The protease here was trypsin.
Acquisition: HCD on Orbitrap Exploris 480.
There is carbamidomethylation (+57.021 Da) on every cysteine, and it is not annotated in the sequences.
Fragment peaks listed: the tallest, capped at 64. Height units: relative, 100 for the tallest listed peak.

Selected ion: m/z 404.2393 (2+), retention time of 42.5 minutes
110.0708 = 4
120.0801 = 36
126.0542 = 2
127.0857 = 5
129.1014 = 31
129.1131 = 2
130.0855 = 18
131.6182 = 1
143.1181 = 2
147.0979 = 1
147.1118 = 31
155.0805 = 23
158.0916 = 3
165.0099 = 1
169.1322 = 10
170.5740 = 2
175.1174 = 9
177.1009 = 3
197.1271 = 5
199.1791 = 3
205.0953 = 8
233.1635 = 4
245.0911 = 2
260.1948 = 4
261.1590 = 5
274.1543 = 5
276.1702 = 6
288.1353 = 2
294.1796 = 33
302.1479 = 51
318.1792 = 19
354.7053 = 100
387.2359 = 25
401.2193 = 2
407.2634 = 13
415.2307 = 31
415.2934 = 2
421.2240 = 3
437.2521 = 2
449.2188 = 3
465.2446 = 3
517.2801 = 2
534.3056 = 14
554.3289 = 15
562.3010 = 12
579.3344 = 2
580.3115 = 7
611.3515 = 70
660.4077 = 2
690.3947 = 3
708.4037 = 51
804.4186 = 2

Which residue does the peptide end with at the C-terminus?
Lysine (K)

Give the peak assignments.
354.71 (y6++), 611.35 (y5+), 302.15 (int. PGF), 708.40 (y6+), 120.08 (imm. F), 294.18 (y2+), 147.11 (y1+), 415.23 (int. PGFL), 129.10 (y1-H2O+), 155.08 (int. PG), 318.18 (int. GFL), 130.09 (y1-NH3+), 554.33 (y4+), 407.26 (y3+), 562.30 (int. PGFLF), 169.13 (a2+), 205.10 (int. GF), 276.17 (y2-H2O+), 197.13 (b2+), 127.09 (int. PG-CO), 261.16 (int. FL), 233.16 (int. FL-CO), 177.10 (int. GF-CO), 465.24 (int. GFLF), 401.22 (b4+)

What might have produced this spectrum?
1. VPGFLFK | 99%

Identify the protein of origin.
DNA excision repair protein ERCC-6 (ERCC6, Q03468), residues 499 to 505.

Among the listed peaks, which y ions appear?
y1, y2, y3, y4, y5 and y6.